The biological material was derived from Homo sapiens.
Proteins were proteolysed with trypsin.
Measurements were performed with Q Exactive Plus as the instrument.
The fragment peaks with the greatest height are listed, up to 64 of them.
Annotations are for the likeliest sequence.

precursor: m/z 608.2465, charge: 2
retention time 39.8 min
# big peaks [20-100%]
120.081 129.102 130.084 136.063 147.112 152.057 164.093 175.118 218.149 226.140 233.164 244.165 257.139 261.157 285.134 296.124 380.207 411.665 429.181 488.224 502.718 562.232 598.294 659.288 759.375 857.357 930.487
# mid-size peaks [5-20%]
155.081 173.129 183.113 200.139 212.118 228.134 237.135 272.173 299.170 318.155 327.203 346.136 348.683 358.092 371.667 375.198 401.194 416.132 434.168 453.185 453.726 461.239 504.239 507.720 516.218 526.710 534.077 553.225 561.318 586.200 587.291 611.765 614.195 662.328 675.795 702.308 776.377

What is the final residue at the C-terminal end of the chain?
Lysine, written K.

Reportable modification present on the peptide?
The answer is yes: phosphorylation on T4 and phosphorylation on T7.

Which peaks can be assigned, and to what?
y1 +K 147.112
y2 +P 244.165
y4 +HT[Phospho] 562.232
y5 +P 659.288
b2 +LF 261.157
y1-H2O 129.102
y1-NH3 130.084
y3-H3PO4 327.203
y5-H3PO4 561.318
y6-H3PO4++ 371.667
y7-H3PO4 857.357
y7-H3PO4++ 429.181
y8-H3PO4++ 502.718
a2 233.164
internal-T[Phospho]PH 416.132
imm F 120.081

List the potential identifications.
LFDT[Phospho]PHT[Phospho]PK - almost certain
Probable co-eluting peptide: HFLEAIENNK, 2+, precursor 607.81. Ions: b2 285.134, y3 375.198, y4 504.239, b5 598.294, y8 930.487